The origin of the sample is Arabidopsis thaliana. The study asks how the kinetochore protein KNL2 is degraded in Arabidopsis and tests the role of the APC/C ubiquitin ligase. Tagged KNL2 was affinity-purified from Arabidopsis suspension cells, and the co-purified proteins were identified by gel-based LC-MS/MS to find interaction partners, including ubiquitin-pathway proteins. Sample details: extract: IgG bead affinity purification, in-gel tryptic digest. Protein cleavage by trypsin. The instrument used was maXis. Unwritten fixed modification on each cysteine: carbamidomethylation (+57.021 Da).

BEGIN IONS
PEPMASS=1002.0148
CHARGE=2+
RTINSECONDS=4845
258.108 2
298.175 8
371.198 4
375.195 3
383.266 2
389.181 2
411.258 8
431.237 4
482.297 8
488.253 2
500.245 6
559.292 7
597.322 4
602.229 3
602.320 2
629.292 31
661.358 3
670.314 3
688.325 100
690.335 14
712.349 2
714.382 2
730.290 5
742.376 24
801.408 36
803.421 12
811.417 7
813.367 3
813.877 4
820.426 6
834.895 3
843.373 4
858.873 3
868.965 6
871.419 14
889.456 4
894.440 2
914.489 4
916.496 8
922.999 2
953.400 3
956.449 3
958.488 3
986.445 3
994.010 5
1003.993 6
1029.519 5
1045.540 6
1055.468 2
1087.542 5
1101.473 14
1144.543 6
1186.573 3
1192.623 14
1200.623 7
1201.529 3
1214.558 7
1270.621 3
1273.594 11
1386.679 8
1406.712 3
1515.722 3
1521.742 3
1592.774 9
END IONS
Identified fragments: y(4) at 431.237 | y(5) at 559.292 | y(6) at 690.335 | y(7) at 803.421 | y(8) at 916.496 | y(9) at 1045.540 | y(10) at 1192.623 | y(12) at 1406.712 | y(13) at 1521.742 | y(14) at 1592.774 | b(3) at 298.175 | b(4) at 411.258 | b(5) at 482.297 | b(6) at 597.322 | b(7) at 712.349 | b(8) at 811.417 | b(9) at 958.488 | b(10) at 1087.542 | b(11) at 1200.623 | a(4) at 383.266
First choice: SPLIADDVFEIIMQNAAR
Estimated confidence: 99%
Modified residues: none
Molecular formula: C88H143N23O28S
Precursor mass error: -2.2 ppm
Matched intensity: 27%
Cleavages seen: 12 of 17
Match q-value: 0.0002
Order not shown by the fragments: S1-L3, N15-R18